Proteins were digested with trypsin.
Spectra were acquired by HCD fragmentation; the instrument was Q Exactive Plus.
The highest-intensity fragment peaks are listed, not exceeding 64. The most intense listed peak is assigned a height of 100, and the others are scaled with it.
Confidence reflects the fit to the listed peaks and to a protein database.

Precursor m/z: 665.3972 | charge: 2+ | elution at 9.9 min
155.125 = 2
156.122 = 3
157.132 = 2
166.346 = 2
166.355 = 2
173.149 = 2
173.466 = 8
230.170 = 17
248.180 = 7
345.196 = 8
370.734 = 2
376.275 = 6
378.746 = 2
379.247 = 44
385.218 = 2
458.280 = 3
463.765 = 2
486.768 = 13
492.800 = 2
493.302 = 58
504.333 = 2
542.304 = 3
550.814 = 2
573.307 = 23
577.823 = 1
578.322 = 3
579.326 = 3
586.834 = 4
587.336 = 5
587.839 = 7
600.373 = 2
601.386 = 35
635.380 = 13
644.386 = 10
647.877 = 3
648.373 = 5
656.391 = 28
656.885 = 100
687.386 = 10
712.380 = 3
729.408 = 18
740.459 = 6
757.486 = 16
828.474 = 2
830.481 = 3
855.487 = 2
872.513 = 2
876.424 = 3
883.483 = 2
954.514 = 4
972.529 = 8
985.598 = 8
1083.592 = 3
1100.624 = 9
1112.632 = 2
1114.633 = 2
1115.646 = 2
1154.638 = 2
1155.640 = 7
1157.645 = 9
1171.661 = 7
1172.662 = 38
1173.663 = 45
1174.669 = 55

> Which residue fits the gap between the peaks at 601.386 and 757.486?
Taking the difference yields 156.100, in agreement with arginine (R), residue mass 156.101.

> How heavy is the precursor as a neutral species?
Multiplying (m/z − 1.00728) by 2 gives a neutral mass of 1328.780 Da.

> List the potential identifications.
[TMT6plex]-DLDRPGAK[TMT6plex]
Probability correct: 99%

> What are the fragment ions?
376.28 is y1, 504.33 is y3, 601.39 is y4, 757.49 is y5, 379.25 is y5++, 872.51 is y6, 985.60 is y7, 493.30 is y7++, 345.20 is b1, 458.28 is b2, 573.31 is b3, 729.41 is b4, 883.48 is b6, 954.51 is b7, 740.46 is y5-NH3, 370.73 is y5-NH3++, 855.49 is y6-NH3, 712.38 is b4-NH3, 656.39 is prec-H2O++, 656.89 is prec-NH3++, 385.22 is internal-LDR, 230.17 is tag ion

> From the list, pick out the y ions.
y1, y3, y4, y5, y6 and y7.